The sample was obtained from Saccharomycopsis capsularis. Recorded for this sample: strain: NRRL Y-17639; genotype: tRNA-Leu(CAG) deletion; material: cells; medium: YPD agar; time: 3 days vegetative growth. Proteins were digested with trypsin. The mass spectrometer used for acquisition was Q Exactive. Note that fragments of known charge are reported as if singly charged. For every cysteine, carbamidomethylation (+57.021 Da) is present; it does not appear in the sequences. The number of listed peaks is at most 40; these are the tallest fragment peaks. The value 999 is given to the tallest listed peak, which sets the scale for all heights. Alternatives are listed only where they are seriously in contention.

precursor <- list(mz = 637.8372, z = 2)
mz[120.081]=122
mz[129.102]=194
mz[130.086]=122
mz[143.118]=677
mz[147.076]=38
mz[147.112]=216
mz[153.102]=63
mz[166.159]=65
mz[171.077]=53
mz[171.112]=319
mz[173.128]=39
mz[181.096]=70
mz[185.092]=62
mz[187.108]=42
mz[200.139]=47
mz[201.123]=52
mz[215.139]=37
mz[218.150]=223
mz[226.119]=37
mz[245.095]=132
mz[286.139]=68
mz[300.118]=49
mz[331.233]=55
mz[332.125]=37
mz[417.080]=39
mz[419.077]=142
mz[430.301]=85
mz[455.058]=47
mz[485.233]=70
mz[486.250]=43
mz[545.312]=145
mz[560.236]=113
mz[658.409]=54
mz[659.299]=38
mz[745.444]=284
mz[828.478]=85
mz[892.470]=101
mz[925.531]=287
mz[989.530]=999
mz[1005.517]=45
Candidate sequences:
- GIDPM(ox)SLDVLAK: 0.99
Elemental formula: C55H95N13O19S
Precursor error: +0.8 ppm
Share of listed intensity explained: 78%
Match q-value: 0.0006
Residues the ladder does not order: G1-I2, L7-D8
Annotated peaks: y1-H2O 129.102 | y1-NH3 130.086 | a2 143.118 | y1 147.112 | b2-H2O 153.102 | b2 171.112 | y2-H2O 200.139 | y2-NH3 201.123 | y2 218.150 | PM(ox) internal 245.095 | b3 286.139 | y3 331.233 | PM(ox)S internal 332.125 | y4 430.301 | PM(ox)SLD internal 560.236 | y6 658.409 | y7 745.444 | y8-CH4SO 828.478 | y8 892.470 | y9-CH4SO 925.531 | y9 989.530